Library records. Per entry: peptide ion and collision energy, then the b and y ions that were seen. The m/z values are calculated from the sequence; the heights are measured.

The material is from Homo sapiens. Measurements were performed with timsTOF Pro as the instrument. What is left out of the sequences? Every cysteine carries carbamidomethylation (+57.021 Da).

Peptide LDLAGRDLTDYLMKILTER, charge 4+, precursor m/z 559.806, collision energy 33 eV
342.202|696 b3
405.209|443 y3
518.293|500 y4
631.377|405 y5
759.472|1000 y6
805.927|804 y13(2+)
890.513|260 y7
1003.597|279 y8
1233.611|456 b11

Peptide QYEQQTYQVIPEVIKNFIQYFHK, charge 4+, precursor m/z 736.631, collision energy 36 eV
284.172|447 y2
421.172|698 b3
431.240|421 y3
549.230|220 b4
594.303|415 y4
677.289|258 b5
722.362|428 y5
778.337|686 b6
783.427|710 y12(2+)
831.954|1000 y13(2+)
835.446|371 y6
888.496|490 y14(2+)
938.030|673 y15(2+)
941.400|509 b7
982.515|365 y7
1002.059|610 y16(2+)
1069.458|340 b8
1224.652|296 y9
1337.736|138 y10

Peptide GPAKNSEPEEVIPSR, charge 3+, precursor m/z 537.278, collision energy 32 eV
359.204|763 y3
472.288|1000 y4
555.289|803 b6
571.356|447 y5
700.399|737 y6
829.441|579 y7
1039.469|631 b10

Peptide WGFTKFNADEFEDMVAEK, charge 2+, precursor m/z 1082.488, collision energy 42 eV
347.193|879 y3
446.261|795 y4
881.430|229 b7
952.468|1000 b8
1067.495|771 b9

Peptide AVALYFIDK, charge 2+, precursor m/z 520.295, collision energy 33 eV
242.150|576 b3
375.224|468 y3
522.292|345 y4
685.356|443 y5
798.440|236 y6
869.477|1000 y7

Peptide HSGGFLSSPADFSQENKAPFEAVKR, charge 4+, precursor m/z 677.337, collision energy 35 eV
225.098|467 b2
303.214|538 y2
339.141|411 b4
402.282|584 y3
459.264|767 y8(2+)
473.319|198 y4
486.210|675 b5
599.294|492 b6
602.362|421 y5
686.326|1000 b7
708.883|579 y12(2+)
749.430|350 y6
752.399|457 y13(2+)
773.358|228 b8
846.483|548 y7
883.447|208 y15(2+)
917.520|427 y8
918.966|634 y16(2+)
930.929|528 b18(2+)
967.492|553 y17(2+)
1011.008|518 y18(2+)
1045.615|218 y9
1054.524|234 y19(2+)
1056.474|102 b11
1159.658|284 y10
1288.701|376 y11

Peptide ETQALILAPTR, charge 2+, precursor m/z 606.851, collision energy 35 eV
359.156|303 b3
373.219|450 y3
430.193|526 b4
444.257|1000 y4
543.277|393 b5
557.341|820 y5
670.425|787 y6
783.509|389 y7
854.546|322 y8
982.604|393 y9

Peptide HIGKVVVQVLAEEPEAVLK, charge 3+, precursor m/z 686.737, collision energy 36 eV
251.150|553 b2
268.171|813 b5(2+)
430.302|567 y4
431.269|500 b8(2+)
436.267|433 b4
480.803|640 b9(2+)
493.264|693 y9(2+)
535.335|280 b5
537.345|593 b10(2+)
559.345|553 y5
572.864|227 b11(2+)
634.404|333 b6
656.398|440 y6
701.906|667 b13(2+)
733.472|1000 b7
785.440|573 y7
814.954|580 b15(2+)
861.531|447 b8
904.530|513 y17(2+)
914.483|667 y8
961.072|673 y18(2+)
985.520|340 y9
1098.604|533 y10
1197.672|447 y11
1325.731|373 y12

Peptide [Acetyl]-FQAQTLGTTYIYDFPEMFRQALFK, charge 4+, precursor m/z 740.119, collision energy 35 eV
455.269|81 y7(2+)
707.371|1000 y11(2+)
764.884|734 y12(2+)
846.416|548 y13(2+)
1040.571|645 y8

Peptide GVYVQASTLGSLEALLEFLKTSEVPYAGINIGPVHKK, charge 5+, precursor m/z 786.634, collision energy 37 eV
320.160|824 b3
412.267|288 y3
419.229|608 b4
446.772|627 y8(2+)
547.287|301 b5
608.388|614 y5
618.325|569 b6
665.409|1000 y6
697.401|464 y13(2+)
705.357|359 b7
778.493|281 y7
806.404|268 b8
892.536|320 y8
976.510|601 b10
1005.620|150 y9
1133.679|458 y11
1277.226|137 y23(2+)
1393.795|131 y13

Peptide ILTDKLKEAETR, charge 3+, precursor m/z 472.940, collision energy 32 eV
276.167|708 y2
476.246|546 y4
487.785|631 y8(2+)
571.345|531 b5
595.822|1000 y10(2+)
605.289|831 y5
652.364|908 y11(2+)
684.429|469 b6
733.384|708 y6
846.468|392 y7
974.563|85 y8
1089.590|885 y9

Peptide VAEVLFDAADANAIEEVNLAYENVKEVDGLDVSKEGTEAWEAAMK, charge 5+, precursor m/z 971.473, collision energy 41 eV
399.224|1000 b4
512.308|682 b5
735.349|818 y6
845.440|102 b8
1287.622|648 b13

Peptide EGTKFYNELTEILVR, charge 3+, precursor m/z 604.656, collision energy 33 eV
387.271|926 y3
500.355|607 y4
563.282|319 b5
629.398|733 y5
730.446|741 y6
819.425|652 b14(2+)
840.389|970 b7
843.530|348 y7
969.431|415 b8
972.572|1000 y8
1082.515|385 b9
1249.679|148 y10

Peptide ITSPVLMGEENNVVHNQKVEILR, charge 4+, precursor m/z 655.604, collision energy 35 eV
498.292|518 b5
568.830|1000 y9(2+)
618.365|804 y10(2+)
629.398|385 y5
667.899|748 y11(2+)
885.552|308 y7
999.595|350 y8
1005.015|455 y17(2+)
1111.092|671 y19(2+)
1136.653|482 y9